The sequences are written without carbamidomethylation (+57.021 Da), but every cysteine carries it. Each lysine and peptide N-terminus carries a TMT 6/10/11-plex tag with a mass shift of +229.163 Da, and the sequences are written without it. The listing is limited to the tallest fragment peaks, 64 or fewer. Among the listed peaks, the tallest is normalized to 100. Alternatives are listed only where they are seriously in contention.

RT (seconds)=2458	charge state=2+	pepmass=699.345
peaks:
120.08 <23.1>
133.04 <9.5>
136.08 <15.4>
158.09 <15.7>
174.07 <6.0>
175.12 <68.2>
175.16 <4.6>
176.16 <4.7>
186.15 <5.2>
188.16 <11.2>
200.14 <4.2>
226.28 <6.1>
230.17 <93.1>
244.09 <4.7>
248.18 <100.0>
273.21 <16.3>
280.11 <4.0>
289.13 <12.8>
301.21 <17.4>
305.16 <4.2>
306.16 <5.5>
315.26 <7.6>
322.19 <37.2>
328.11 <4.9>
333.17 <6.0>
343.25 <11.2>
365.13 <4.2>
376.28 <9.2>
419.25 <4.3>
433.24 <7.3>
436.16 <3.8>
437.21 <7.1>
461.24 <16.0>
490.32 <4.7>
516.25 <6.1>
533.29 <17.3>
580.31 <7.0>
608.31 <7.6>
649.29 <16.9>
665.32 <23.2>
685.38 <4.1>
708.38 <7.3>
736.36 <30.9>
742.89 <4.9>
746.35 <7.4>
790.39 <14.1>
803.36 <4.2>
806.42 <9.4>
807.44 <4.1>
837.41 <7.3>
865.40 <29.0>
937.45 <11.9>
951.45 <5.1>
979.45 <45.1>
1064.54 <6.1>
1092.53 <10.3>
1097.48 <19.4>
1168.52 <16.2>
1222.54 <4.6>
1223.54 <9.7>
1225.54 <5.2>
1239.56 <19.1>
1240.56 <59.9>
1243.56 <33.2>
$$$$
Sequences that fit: {"ACFGAENLMR": "confident"}
Mods: only the fixed ones
Chemical formula: C56[13C]4H97N16[15N]O17S2
Theoretical neutral mass: 1396.6794 Da
Share of listed intensity explained: 53%
Backbone bonds with an ion: 9 of 9
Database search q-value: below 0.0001
Protein's organism: Homo sapiens
Neutral mass: 1396.675 Da
Order not fixed by the main ion series: none
Labelled peaks: y1 +R 175.12; y2 +M 306.16; y4 +NL 533.29; y7 +GAE 790.39; y8 +F 937.45; y9 +C 1097.48; b1 +A 301.21; b2 +C 461.24; b3 +F 608.31; b4 +G 665.32; b5 +A 736.36; b6 +E 865.40; b7 +N 979.45; b8 +L 1092.53; y1-NH3 158.09; y2-NH3 289.13; y4-NH3 516.25; a1 273.21; a2 433.24; a3 580.31; a6 837.41; a7 951.45; int(EN) 244.09; int(CFG) 365.13; int(CFGA) 436.16; immonium F 120.08; immonium C(cam) 133.04; whole tag 230.17

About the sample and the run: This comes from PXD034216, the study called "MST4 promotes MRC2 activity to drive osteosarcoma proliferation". The biological material was derived from Homo sapiens. Sample details: strain: SaOS-2; material: osteosarcoma cells; tmt mix: MST4 overexpression and empty vector control, three replicates each. Enzyme used for proteolysis: trypsin. Mass spectrometer: Orbitrap Fusion. Fragmentation method: HCD.